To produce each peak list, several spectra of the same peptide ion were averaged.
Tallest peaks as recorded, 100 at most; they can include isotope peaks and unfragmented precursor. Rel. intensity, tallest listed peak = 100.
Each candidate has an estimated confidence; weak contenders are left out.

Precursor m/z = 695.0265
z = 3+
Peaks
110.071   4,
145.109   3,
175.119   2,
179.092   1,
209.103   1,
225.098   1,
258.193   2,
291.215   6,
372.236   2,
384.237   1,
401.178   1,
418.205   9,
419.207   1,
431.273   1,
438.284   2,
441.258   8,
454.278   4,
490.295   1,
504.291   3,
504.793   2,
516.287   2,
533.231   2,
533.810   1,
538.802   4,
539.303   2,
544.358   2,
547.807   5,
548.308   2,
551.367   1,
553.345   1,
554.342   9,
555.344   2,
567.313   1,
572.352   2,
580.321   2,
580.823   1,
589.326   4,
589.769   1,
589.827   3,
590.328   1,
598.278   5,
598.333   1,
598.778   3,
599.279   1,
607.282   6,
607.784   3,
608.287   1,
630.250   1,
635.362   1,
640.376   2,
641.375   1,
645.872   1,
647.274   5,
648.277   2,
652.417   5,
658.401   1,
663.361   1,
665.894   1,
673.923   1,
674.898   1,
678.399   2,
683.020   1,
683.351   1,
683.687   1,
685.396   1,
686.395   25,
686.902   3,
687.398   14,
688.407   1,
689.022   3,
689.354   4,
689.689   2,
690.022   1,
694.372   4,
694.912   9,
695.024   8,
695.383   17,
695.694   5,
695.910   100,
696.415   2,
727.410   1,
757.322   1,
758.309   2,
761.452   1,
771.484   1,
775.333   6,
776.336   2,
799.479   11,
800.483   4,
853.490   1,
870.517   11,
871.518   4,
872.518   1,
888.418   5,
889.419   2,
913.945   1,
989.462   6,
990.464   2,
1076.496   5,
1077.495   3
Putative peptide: [+144.1021]-INSINLAHSTIQNDNER
Match probability: 99%
Molecular formula: C83[13C]3H143N28[15N]O31 | Calculated monoisotopic mass: 2082.0576 Da
Ions assigned:
immonium H: 110.07
whole tag: 145.11
y1: 175.12
int. AH: 209.10
int. HS: 225.10
b1: 258.19
b2: 372.24
y3-NH3: 401.18
y3: 418.21
y3 isotope: 419.21
a3: 431.27
b3-H2O: 441.26
b8^2: 504.29
b8^2 isotope: 504.79
y4: 533.23
b9-H2O^2: 538.80
b9-H2O^2 isotope: 539.30
a4: 544.36
b9^2: 547.81
b9^2 isotope: 548.31
b4-H2O: 554.34
b4-H2O isotope: 555.34
b4: 572.35
b10-H2O^2: 589.33
b10-H2O^2 isotope: 589.83
b10-H2O^2 2nd isotope: 590.33
y10-H2O^2: 598.28
b10^2: 598.33
y10-H2O^2 isotope: 598.78
y10-H2O^2 2nd isotope: 599.28
y10^2: 607.28
y10^2 isotope: 607.78
y10^2 2nd isotope: 608.29
y5-NH3: 630.25
b11-H2O^2: 645.87
y5: 647.27
y5 isotope: 648.28
a5: 658.40
b5: 686.40
b5 isotope: 687.40
b5 2nd isotope: 688.41
parent-H2O^3: 689.02
parent-H2O^3 isotope: 689.35
parent-H2O^3 2nd isotope: 689.69
parent-H2O^3 3rd isotope: 690.02
parent^3: 695.02
y6-H2O: 757.32
y6-NH3: 758.31
a6: 771.48
y6: 775.33
y6 isotope: 776.34
b6: 799.48
b6 isotope: 800.48
b7-NH3: 853.49
b7: 870.52
b7 isotope: 871.52
b7 2nd isotope: 872.52
y7: 888.42
y7 isotope: 889.42
y8: 989.46
y8 isotope: 990.46
y9: 1076.50
y9 isotope: 1077.50

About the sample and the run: The specimen is from Plasmodium falciparum. These are HCD spectra.